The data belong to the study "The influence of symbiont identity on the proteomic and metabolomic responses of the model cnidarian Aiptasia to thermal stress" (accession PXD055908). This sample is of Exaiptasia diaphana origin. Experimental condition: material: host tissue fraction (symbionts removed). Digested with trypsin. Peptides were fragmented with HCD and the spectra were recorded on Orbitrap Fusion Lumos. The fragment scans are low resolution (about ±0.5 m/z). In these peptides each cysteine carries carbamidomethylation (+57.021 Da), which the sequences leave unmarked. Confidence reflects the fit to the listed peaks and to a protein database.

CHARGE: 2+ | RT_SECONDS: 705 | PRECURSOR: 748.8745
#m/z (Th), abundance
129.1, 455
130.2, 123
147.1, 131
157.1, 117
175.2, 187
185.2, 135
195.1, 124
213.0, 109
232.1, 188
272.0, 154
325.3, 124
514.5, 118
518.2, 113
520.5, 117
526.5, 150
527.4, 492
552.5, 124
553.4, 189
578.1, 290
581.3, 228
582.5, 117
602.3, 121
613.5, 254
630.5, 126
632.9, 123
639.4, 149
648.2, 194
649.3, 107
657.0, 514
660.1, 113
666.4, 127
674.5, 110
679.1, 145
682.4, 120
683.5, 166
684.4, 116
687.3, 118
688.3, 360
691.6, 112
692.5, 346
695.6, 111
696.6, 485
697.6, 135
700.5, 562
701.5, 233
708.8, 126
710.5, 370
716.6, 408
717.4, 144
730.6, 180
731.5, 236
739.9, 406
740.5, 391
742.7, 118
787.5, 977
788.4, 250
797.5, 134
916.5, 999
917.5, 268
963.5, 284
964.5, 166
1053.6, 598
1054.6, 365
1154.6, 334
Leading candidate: LASATHESPQQTAR 99%
Elemental formula: C61H101N21O23
Share of listed intensity explained: 55%
Bond coverage: 8 of 13
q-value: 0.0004
Assigned peaks:
- 175.2: y1
- 700.5: y6
- 787.5: y7
- 916.5: y8
- 1053.6: y9
- 527.4: y9^2
- 1154.6: y10
- 578.1: y10^2
- 613.5: y11^2
- 657.0: y12^2
- 185.2: b2
- 581.3: b6
- 710.5: b7
- 797.5: b8
- 325.3: b4-H2O
- 553.4: a6
- 682.4: y6-H2O or a7
- 683.5: y6-NH3 or y13-H2O^2
- 692.5: y13^2 or b7-H2O
- 739.9: precursor-H2O^2
- 701.5: y6 iso1
- 788.4: y7 iso1
- 917.5: y8 iso1
- 1054.6: y9 iso1